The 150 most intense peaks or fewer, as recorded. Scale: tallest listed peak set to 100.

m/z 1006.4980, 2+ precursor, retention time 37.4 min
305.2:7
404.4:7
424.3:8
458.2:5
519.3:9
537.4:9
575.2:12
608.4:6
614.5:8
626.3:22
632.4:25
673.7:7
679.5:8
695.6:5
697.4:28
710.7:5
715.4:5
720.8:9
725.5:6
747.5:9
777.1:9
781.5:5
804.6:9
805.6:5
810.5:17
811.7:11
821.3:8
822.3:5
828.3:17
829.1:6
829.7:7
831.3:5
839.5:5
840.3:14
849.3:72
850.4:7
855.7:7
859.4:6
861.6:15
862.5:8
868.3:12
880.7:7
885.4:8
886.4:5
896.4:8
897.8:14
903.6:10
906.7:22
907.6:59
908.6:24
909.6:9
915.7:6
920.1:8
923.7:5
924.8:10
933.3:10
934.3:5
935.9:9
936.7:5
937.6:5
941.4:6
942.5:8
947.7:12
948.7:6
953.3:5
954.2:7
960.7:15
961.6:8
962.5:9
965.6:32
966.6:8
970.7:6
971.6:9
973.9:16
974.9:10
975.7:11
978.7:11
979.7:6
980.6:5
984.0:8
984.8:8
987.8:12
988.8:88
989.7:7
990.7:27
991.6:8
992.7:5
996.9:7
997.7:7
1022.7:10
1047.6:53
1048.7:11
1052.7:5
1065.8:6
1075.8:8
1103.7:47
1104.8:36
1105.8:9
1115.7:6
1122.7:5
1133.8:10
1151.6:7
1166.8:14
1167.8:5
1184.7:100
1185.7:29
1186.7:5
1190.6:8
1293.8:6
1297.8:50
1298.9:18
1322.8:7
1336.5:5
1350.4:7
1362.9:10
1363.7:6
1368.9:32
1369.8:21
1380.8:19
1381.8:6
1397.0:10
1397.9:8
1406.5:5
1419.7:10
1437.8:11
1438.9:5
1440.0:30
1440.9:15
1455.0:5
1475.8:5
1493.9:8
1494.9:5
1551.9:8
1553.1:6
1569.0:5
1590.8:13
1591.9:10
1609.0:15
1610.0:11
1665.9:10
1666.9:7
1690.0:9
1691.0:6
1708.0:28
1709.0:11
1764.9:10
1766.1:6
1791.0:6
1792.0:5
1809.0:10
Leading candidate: unassigned

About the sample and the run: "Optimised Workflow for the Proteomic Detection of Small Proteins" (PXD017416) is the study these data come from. The specimen is from Bacillus subtilis subsp. subtilis str. 168. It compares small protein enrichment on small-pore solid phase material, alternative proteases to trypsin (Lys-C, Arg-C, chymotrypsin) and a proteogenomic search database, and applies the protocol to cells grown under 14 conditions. Protease used: trypsin. Dissociation method: CID. Fragment masses are of low resolution, good to about 0.5 m/z.